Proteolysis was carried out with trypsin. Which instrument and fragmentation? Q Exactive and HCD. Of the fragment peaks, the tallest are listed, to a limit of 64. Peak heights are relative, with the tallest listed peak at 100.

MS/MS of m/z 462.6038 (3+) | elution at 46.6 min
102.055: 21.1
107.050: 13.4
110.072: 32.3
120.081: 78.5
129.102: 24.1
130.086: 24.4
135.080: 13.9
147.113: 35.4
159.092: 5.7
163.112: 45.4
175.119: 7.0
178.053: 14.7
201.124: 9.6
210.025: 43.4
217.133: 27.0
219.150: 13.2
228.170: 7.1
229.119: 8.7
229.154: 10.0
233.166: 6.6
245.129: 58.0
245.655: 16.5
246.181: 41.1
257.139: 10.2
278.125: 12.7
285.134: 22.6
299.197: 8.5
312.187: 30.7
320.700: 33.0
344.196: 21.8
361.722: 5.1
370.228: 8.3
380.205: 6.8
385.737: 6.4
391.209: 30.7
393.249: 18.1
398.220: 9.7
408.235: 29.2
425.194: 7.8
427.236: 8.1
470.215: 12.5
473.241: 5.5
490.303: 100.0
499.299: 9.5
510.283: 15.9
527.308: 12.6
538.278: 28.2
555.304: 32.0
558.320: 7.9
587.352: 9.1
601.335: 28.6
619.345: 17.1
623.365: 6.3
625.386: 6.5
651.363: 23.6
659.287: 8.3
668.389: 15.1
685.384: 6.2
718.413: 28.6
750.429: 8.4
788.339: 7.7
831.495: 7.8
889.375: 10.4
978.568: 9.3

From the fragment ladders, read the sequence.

Given a precursor m/z of 462.6038 and a charge of 3+, the neutral mass equals 1384.790 Da.

The y series goes from the C-terminus, and its starting value is water plus a proton (19.018):
y1 147.113: +128.095 = K
y2 246.181: +99.068 = V
y3 393.249: +147.068 = F
y4 490.303: +97.054 = P
y5 619.345: +129.042 = E
y6 718.413: +99.068 = V
y7 831.495: +113.082 = L/I
y8 978.568: +147.073 = F
Gap from the last y ion to MH+: 407.23 = a gap of unknown composition

Take a proton (1.007) as the start and read the b series from the N-terminus:
b? 408.235: +407.228 = a gap of unknown composition
b? 555.304: +147.069 = F
b? 668.389: +113.085 = L/I

Combined: [407.228 Da]FLVEPFVK. These steps give only the mass of each gap. L is written for L/I.

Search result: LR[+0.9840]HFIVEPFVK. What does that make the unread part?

407.228 Da is LR[+0.9840]H, whose residues add up to 407.228.
Total: 1384.787 Da calculated, 1384.790 Da from the precursor.

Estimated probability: 0.90
Matched peaks:
y4: 490.30
imm. F: 120.08
internal PF: 245.13
y2: 246.18
y1: 147.11
imm. H: 110.07
b4: 555.30
b3-NH3: 391.21
b3: 408.24
y5-H2O: 601.34
y6: 718.41
b4-NH3: 538.28
internal PF-CO: 217.13
y1-NH3: 130.09
y1-H2O: 129.10
b5-NH3: 651.36
internal HF: 285.13
internal PFV: 344.20
imm. E: 102.06
y3: 393.25
y5: 619.35
y4 2+: 245.66
b5: 668.39
a4: 527.31
internal HF-CO: 257.14
y2-NH3: 229.15
internal HFI: 398.22
internal VE-CO: 201.12
y8: 978.57
internal VE: 229.12
b6-NH3: 750.43
y9 2+: 558.32
y7: 831.50
y2-H2O: 228.17
internal VEPF: 473.24